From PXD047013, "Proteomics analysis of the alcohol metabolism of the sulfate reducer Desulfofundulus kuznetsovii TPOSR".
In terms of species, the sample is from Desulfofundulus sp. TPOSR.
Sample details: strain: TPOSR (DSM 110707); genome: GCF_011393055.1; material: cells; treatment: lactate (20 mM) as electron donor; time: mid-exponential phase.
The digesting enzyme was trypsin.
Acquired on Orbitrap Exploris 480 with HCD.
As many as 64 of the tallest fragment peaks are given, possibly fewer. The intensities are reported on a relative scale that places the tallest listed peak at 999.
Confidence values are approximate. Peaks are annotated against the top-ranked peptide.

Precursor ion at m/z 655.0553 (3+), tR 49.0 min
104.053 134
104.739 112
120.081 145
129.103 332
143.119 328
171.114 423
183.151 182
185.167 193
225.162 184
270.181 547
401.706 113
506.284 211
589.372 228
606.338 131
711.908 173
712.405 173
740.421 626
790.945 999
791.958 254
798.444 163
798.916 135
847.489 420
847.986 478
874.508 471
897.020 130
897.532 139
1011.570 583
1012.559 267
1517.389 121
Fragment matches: 589.372 [y5+], 874.508 [y8+ +GID], 1011.570 [y9+ +H], 506.284 [y9++], 711.908 [y14++], 740.421 [y15++ +G], 790.945 [y16++ +T], 847.489 [y17++ +L], 897.020 [y18++ +V], 171.114 [b2+ +GI], 270.181 [b3+ +V], 143.119 [a2+], 712.405 [y14++ M+1], 847.986 [y17++ M+1]
Sequences that fit:
1. GIVLTGGGALLHGIDTLLSR (good)
Modifications: none
Calculated monoisotopic mass: 1962.1262 Da
Share of listed intensity explained: 69%
Bonds covered: 8 of 19
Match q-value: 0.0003
Order not shown by the fragments: G1-I2, G7-L11, G13-D15, T16-R20